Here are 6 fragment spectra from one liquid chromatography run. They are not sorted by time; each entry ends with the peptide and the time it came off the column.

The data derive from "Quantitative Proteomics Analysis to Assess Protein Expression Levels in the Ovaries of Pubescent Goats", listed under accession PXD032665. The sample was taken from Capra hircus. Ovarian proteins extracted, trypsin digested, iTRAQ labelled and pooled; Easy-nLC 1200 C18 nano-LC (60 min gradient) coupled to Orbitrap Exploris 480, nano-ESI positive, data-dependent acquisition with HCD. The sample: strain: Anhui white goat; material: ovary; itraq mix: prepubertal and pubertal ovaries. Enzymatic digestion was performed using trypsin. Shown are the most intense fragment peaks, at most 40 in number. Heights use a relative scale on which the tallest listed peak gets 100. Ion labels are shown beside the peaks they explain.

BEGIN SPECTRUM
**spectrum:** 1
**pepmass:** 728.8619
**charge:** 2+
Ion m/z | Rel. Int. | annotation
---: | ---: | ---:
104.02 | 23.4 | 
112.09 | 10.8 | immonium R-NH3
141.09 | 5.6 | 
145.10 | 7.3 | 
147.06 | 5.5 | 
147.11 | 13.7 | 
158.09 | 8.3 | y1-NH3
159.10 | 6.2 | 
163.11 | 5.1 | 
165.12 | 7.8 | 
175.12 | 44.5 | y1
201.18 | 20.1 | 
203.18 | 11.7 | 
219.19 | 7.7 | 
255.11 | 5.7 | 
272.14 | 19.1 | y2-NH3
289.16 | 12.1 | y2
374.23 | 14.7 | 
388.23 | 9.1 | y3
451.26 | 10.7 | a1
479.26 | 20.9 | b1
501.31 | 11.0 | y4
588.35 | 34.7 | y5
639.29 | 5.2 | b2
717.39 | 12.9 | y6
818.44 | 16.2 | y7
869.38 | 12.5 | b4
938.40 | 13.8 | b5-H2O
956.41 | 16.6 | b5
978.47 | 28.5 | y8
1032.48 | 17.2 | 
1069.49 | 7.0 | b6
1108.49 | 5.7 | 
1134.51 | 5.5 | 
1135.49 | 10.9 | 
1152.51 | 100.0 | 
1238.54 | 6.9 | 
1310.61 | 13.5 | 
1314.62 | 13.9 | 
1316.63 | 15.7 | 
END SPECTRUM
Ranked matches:
* [+304.2054]-C[+71.0371]C[+57.0215]TESLVNR | 0.90
Retention time: 28.3 min

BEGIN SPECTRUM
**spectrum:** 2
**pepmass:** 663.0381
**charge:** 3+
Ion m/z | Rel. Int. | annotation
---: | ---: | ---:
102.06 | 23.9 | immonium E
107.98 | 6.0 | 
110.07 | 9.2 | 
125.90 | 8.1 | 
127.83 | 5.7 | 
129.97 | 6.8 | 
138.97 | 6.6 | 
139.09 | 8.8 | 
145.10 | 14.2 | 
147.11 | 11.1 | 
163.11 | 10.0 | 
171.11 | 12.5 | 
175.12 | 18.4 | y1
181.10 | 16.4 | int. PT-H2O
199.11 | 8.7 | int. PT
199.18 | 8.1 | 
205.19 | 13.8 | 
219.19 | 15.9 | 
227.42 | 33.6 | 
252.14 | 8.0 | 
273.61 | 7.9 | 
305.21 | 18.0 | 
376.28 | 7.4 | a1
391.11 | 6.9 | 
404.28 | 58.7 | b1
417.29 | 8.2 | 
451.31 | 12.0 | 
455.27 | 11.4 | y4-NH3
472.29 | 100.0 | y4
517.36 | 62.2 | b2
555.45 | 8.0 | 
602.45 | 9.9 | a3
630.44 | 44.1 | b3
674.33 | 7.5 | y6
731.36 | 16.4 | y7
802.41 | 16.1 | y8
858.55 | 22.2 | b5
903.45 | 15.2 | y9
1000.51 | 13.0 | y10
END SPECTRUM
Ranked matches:
* [+304.2054]-VLLLDEPTAGSDPLSR | 0.99
Retention time: 52.5 min

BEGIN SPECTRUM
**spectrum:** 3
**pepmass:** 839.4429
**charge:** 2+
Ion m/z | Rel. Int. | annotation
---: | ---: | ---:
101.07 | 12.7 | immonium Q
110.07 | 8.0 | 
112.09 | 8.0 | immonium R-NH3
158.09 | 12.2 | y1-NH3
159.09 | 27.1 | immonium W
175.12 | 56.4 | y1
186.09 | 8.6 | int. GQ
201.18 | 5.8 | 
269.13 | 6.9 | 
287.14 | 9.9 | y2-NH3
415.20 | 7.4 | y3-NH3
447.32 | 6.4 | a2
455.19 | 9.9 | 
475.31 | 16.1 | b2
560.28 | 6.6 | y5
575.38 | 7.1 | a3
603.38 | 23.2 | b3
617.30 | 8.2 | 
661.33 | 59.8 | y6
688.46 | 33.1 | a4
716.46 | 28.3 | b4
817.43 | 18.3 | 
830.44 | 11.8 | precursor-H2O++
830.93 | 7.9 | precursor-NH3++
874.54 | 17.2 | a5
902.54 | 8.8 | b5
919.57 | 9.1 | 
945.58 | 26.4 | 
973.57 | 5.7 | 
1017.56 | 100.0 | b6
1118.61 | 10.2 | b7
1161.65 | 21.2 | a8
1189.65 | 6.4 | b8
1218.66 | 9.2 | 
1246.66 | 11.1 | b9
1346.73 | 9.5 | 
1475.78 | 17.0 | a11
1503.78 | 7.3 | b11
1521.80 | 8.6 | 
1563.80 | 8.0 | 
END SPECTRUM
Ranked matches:
* [+304.2054]-GLQIWDTAGQER | 0.99
Retention time: 45.4 min

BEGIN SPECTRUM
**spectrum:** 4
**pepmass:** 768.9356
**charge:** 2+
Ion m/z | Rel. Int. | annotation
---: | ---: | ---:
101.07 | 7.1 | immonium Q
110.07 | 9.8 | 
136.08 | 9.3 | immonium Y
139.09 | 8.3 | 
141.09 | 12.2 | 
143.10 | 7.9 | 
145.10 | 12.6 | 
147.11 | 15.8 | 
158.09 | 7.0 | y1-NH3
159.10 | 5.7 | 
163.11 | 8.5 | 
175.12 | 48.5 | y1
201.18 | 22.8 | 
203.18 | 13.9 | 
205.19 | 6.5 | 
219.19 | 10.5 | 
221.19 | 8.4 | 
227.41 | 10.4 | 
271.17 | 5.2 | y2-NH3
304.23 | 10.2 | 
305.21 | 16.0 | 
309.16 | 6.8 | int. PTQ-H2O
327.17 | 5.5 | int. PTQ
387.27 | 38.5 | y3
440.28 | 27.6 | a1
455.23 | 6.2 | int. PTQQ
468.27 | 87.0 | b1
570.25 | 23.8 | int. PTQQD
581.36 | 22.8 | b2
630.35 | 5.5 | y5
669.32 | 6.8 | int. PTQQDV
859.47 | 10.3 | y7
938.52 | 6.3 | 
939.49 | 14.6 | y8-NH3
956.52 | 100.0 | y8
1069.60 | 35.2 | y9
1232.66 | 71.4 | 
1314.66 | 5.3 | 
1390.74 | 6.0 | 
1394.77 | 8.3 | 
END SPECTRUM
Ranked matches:
* [+304.2054]-YIPTQQDVLR | 0.85
* [+304.2054]-YLPTQQDVLR | 0.15
Retention time: 40.2 min

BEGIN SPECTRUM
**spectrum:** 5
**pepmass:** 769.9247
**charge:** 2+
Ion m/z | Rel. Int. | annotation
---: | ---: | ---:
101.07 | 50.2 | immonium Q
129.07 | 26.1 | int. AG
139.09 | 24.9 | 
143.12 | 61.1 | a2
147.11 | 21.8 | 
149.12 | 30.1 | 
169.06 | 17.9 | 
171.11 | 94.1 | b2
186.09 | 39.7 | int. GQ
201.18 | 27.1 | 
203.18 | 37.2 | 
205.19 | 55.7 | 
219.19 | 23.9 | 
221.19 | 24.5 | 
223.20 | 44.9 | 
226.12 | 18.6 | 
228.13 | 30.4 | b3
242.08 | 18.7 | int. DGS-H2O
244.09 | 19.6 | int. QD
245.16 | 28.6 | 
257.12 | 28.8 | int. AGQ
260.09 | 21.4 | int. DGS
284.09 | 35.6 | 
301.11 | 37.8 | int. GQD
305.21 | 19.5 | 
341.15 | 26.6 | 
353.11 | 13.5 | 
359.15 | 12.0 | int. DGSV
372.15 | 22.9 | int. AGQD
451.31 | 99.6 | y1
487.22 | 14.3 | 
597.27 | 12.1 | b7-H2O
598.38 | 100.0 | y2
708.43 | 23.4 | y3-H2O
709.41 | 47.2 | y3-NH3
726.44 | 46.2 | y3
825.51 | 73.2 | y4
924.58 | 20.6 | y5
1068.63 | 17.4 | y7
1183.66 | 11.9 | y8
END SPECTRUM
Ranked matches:
* VAGQDGSVVQFK[+304.2054] | 0.99
Retention time: 34.0 min

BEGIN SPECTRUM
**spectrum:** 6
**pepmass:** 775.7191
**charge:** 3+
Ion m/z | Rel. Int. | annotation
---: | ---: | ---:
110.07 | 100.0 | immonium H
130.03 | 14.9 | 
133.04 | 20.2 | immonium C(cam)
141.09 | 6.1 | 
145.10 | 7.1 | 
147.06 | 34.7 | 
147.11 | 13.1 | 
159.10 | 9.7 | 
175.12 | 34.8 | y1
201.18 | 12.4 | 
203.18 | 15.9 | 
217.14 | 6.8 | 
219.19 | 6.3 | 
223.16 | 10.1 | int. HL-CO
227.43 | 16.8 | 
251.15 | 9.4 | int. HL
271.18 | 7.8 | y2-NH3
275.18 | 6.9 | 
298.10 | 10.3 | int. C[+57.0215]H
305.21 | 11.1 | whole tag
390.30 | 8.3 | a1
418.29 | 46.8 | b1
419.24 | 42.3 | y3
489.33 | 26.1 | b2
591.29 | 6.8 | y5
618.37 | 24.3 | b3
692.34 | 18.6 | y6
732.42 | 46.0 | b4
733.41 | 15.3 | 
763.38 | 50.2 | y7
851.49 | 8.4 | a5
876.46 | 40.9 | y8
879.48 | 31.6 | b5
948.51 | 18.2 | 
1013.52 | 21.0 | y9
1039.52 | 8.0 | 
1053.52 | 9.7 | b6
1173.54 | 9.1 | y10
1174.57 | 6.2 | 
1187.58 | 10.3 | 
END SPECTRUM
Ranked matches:
* [+304.2054]-LAENFC[+71.0371]VC[+57.0215]HLATGDMLR | 0.90
Retention time: 49.1 min